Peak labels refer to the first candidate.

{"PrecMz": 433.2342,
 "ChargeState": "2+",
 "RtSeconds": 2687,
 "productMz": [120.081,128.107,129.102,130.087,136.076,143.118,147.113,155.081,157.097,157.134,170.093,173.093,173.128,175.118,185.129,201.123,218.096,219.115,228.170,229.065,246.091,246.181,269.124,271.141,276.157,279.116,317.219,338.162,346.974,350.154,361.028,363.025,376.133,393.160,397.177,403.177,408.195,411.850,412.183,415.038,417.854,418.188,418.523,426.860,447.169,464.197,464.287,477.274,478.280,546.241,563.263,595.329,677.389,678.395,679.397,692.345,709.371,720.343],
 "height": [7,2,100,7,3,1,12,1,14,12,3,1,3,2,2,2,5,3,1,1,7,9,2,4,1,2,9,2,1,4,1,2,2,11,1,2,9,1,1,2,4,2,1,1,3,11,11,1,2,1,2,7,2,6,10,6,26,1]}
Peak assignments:
  147.11 y1+ +K
  246.18 y2+ +V
  317.22 y3+ +A
  464.29 y4+ +F
  595.33 y5+ +M
  709.37 y6+ +N
  157.10 b2+ +GV
  271.14 b3+ +N
  130.09 y1-NH3+
  228.17 y2-H2O+
  692.35 y6-NH3+
  129.10 a2+
  218.10 NM-CO internal
  219.12 FA internal
  246.09 NM internal
  279.12 MF internal
  350.15 MFA internal
  393.16 NMF internal
  464.20 NMFA internal
  120.08 Imm-F
Sequence: GVNMFAVK (99%)
PTMs: none
Explained intensity: 72%
Cleavages seen: 6 of 7
Protein's organism: Dicentrarchus labrax
Specificity: one end was not made by the enzyme

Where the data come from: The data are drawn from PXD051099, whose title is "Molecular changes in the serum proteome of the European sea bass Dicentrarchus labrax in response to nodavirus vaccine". The sample was taken from Dicentrarchus labrax. Experimental condition: material: blood serum. Digestion enzyme: trypsin. The instrument in this experiment was Orbitrap Exploris 480.